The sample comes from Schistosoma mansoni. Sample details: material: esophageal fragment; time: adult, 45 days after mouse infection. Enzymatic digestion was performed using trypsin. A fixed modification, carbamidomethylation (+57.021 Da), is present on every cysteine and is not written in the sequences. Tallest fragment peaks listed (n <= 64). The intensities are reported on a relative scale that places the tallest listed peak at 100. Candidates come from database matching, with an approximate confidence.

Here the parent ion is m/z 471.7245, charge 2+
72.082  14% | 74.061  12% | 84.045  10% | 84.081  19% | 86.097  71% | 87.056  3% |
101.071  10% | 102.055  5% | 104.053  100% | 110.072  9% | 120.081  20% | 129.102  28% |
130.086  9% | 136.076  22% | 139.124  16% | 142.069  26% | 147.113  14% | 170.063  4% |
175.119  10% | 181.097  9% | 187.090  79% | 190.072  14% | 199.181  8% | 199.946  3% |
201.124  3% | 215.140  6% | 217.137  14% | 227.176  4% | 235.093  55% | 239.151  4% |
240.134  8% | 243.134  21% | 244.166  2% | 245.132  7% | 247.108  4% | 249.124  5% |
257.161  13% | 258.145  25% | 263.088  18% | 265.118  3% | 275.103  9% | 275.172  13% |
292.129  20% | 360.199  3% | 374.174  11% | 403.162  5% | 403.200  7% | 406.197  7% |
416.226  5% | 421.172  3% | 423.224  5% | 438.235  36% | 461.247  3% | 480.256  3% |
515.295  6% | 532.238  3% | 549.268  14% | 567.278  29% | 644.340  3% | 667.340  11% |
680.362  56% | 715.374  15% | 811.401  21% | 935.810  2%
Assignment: MMIEYQK (prob. 0.99)
Modifications: none | Molecular formula: C41H67N9O12S2 | Monoisotopic mass: 941.4351 Da | Precursor error: -0.7 ppm | Intensity explained: 66% | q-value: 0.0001 | From protein: Dehydrogenase/reductase SDR family member 1 (A0A5K4F1L1) | Measured neutral mass: 941.434 Da | Residues whose order the peaks leave open: none
Annotated peaks: 84.045 = imm(E-18) | 84.081 = imm(K-17) | 86.097 = imm(L/I) | 101.071 = imm(Q) | 102.055 = imm(E) | 104.053 = imm(M) | 129.102 = y1-18 | 130.086 = y1-17 | 136.076 = imm(Y) | 147.113 = y1 | 215.140 = internal-IE-28 | 217.137 = internal-MI-28 | 235.093 = a2 | 243.134 = internal-IE | 245.132 = internal-MI | 257.161 = y2-18 | 258.145 = y2-17 | 263.088 = b2 | 275.172 = y2 | 292.129 = internal-YQ | 374.174 = internal-MIE | 403.162 = internal-EYQ-18 | 406.197 = internal-IEY | 421.172 = internal-EYQ | 438.235 = y3 | 549.268 = y4-18 | 567.278 = y4 | 680.362 = y5 | 811.401 = y6